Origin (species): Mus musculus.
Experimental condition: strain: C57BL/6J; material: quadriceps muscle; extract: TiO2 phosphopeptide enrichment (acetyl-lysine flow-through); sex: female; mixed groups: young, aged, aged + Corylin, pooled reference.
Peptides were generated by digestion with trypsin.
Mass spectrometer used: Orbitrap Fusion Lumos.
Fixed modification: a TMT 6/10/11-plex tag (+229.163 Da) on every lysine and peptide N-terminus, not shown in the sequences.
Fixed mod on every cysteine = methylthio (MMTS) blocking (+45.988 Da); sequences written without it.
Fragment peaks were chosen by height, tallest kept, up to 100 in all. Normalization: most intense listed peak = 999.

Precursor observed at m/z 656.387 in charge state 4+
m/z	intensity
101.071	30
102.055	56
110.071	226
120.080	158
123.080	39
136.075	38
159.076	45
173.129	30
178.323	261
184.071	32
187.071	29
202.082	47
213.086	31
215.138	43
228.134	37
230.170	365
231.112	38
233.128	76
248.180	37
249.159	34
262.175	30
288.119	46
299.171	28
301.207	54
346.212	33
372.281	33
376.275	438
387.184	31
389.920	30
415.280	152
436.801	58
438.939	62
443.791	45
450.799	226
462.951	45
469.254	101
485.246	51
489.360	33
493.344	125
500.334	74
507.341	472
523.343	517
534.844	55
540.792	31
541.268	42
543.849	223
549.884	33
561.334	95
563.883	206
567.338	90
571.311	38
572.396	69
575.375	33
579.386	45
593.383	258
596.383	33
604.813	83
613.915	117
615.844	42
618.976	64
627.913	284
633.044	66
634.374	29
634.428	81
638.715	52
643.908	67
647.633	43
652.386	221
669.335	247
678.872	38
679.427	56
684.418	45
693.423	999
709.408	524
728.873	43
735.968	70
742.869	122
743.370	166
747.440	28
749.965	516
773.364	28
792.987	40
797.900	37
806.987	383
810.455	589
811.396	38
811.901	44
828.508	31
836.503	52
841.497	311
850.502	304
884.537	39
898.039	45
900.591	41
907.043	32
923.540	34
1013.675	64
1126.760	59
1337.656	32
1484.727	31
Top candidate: AVEKLSVEALNSLTGEFK, confident, 99%
Matched intensity: 56%; Bonds covered: 14 of 17; Measured neutral mass: 2621.519 Da; Order taken from the database: V2-K4, E8-A9
Fragment assignments:
102.055 → imm(E)
120.080 → imm(F)
159.076 → internal TG
184.071 → internal NS-18
187.071 → internal GE
202.082 → internal NS
215.138 → internal LT
228.134 → internal LN
230.170 → intact tag
262.175 → y2^2
288.119 → internal TGE
299.171 → internal ALN
301.207 → b1
372.281 → a2
376.275 → y1
387.184 → internal SVEA
443.791 → b4^2
500.334 → b5^2
523.343 → y2
534.844 → b6-18^2
543.849 → b6^2
593.383 → b7^2
634.374 → y3-18
652.386 → y3
684.418 → b9-18^2
693.423 → b9^2
709.408 → y4
749.965 → b10^2
806.987 → b11^2
810.455 → y5
841.497 → b12-18^2
850.502 → b12^2
898.039 → b13-18^2
907.043 → b13^2
923.540 → y6